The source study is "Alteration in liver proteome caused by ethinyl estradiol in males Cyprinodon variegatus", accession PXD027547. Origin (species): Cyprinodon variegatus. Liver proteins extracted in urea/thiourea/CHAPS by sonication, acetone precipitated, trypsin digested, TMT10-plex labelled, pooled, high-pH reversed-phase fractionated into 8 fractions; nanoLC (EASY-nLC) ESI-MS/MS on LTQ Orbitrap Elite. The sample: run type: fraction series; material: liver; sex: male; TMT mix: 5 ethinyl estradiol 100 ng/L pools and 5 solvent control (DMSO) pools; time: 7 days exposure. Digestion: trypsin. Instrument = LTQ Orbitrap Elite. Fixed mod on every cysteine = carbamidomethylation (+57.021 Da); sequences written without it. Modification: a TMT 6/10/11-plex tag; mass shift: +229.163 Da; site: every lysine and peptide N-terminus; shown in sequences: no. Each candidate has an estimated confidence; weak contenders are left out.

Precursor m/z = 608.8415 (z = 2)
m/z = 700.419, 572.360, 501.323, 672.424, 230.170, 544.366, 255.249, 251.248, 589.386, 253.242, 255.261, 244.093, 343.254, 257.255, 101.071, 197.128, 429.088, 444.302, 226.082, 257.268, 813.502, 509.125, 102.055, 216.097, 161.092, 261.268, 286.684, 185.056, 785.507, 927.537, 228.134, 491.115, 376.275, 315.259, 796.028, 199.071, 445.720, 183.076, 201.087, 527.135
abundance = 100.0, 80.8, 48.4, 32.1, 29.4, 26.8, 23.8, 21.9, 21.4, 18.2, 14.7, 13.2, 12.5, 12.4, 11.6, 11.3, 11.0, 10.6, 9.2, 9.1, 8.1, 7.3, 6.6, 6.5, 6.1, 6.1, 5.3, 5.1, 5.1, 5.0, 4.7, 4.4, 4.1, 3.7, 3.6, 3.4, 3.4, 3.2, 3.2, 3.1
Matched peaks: y2 161.09, b1 343.25, b2 444.30, b3 501.32, b4 572.36, b5 700.42, b6 813.50, b7 927.54, a1 315.26, a4 544.37, a5 672.42, a6 785.51, internal EA-H2O 183.08, internal EA 201.09, internal NE-CO 216.10, internal NE-H2O 226.08, internal IN 228.13, internal NE 244.09, imm(Q) 101.07, imm(E) 102.06, whole tag 230.17
Peptide: LTGAQINEAA 0.99
Elemental formula: C49[13C]4H90N13[15N]O18; Mass error: +1.8 ppm; Bonds covered: 8 of 9; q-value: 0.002; Specificity: one end was not made by the enzyme; Order not shown by the fragments: none